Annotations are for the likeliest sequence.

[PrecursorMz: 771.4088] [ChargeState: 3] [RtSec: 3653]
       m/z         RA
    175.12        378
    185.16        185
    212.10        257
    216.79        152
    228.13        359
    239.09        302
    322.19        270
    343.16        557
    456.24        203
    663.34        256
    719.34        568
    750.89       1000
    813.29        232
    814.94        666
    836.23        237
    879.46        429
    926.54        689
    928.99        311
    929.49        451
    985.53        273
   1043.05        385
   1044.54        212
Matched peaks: y1 +R 175.12; y9 926.54; y15++ 750.89; y16++ +K 814.94; y17++ +E 879.46; y18++ +V 928.99; y19++ +L 985.53; y20++ +D 1043.05; b2 +VQ 228.13; b3 +D 343.16; b4 +L 456.24; y18++ isotope 929.49
Leading candidate: VQDLVEKPSPAEAPSNLAVIGR and a sodium ion in place of a proton (+21.982 Da), position not fixed by the fragments (0.40)

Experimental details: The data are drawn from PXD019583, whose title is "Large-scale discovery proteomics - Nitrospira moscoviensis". Sampled organism(s): Nitrospira moscoviensis. Experimental condition: run type: fraction series; strain: M-1; genome: NZ_CP011801.1; material: cells; medium: NOB mineral salts medium with nitrite; setting: membrane bioreactor, steady state; extract: soluble protein fraction, high pH reversed-phase fractionated; fraction: high pH fraction 5. The proteins had been digested by trypsin. MS/MS acquired on Q Exactive.